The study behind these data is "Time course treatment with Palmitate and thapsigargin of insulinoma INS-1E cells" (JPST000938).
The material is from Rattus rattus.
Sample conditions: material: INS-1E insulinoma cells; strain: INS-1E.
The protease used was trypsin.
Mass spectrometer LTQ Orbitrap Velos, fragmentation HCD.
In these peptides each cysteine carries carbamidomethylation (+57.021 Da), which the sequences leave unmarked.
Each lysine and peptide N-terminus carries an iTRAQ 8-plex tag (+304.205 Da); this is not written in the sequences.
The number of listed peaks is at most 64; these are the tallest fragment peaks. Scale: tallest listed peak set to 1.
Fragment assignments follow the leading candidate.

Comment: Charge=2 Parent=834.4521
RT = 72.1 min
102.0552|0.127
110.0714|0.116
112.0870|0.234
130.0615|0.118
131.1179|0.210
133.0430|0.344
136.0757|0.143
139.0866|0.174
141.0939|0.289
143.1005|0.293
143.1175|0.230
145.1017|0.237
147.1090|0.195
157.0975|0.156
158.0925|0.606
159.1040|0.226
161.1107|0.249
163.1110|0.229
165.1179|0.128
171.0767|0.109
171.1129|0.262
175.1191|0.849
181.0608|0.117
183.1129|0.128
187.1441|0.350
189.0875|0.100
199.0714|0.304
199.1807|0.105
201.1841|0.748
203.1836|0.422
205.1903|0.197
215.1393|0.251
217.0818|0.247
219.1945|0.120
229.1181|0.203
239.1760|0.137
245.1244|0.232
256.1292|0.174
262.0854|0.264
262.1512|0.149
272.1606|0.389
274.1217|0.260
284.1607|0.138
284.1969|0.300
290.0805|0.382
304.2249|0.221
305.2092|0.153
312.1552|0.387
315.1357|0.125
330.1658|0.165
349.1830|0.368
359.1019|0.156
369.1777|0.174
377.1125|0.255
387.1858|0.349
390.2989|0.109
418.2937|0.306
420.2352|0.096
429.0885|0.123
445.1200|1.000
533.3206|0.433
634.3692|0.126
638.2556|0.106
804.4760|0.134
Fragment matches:
* 102.0552 = immonium E
* 112.0870 = immonium R-NH3
* 133.0430 = immonium C(cam)
* 158.0925 = y1-NH3
* 175.1191 = y1
* 245.1244 = y2-NH3
* 262.1512 = y2
* 272.1606 = int(TLG)
* 284.1969 = int(LGL)
* 305.2092 = whole tag
* 312.1552 = int(DTL-H2O)
* 330.1658 = int(DTL)
* 349.1830 = y3
* 359.1019 = int(CES-H2O)
* 377.1125 = int(CES)
* 387.1858 = int(DTLG)
* 390.2989 = a1
* 418.2937 = b1
* 533.3206 = b2
* 634.3692 = b3
* 638.2556 = y5
* 804.4760 = b5
Assignment: IDTLGLLCESSR
Match confidence: 0.99
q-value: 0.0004
Residues whose order the peaks leave open: L4-G5, C8-E9